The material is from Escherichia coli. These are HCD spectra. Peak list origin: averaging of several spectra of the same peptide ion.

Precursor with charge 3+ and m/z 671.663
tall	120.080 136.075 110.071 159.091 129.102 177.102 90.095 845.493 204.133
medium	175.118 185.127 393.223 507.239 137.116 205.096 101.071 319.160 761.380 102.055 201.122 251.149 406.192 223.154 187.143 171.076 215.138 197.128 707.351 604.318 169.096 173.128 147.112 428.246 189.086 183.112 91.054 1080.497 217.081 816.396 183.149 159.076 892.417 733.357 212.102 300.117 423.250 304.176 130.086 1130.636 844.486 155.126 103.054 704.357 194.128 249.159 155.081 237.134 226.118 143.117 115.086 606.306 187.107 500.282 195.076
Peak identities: 185.127 -> y1 +R(+10) | 428.246 -> y4 +AAT | 704.357 -> y6 +FE | 761.380 -> y7 +G | 892.417 -> y8 +M | 1080.497 -> y10 +ST | 251.149 -> b2 +HI | 393.223 -> b4 +AA | 604.318 -> b6 +PN | 733.357 -> b7 +E | 304.176 -> b3-H2O | 816.396 -> b8-H2O | 223.154 -> a2 | 102.055 -> immonium E | 110.071 -> immonium H | 120.080 -> immonium F
Rank 1: HIAAPNETVSTMGFEAATR(+10)
Confidence: very strong
Chemical formula: C79[13C]6H135N21[15N]4O29S; Calculated mass: 2011.9661 Da; Matched intensity: 30%; Protein match: Beta-ketoacyl-[acyl-carrier-protein] synthase III (fabH, P0A6R0); Protein positions: 43-61